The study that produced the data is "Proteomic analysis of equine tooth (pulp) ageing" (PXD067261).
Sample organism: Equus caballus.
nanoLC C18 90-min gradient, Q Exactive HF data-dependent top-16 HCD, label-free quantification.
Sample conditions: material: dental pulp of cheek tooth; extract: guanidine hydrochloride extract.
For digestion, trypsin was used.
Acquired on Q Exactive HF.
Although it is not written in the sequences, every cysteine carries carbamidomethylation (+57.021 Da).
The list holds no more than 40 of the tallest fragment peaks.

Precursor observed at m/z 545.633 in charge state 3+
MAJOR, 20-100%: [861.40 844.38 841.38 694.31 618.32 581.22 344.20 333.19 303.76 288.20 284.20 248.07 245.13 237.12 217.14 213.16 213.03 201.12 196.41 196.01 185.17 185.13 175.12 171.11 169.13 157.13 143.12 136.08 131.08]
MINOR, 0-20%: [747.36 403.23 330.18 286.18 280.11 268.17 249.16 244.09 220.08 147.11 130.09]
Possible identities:
- VLAITYLNESQDLR	99%
Molecular formula: C72H119N19O24
Matched intensity: 35%
Bond coverage: 8 of 13
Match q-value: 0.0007
Measured neutral mass: 1633.877 Da
Annotated peaks:
m/z 288.20: y2
m/z 136.08: imm Y
m/z 213.16: b2
m/z 185.17: a2
m/z 175.12: y1
m/z 618.32: y5
m/z 861.40: y7
m/z 844.38: y7-NH3
m/z 284.20: b3
m/z 747.36: y6
m/z 403.23: y3
m/z 286.18: int(AIT)
m/z 268.17: int(AIT-H2O)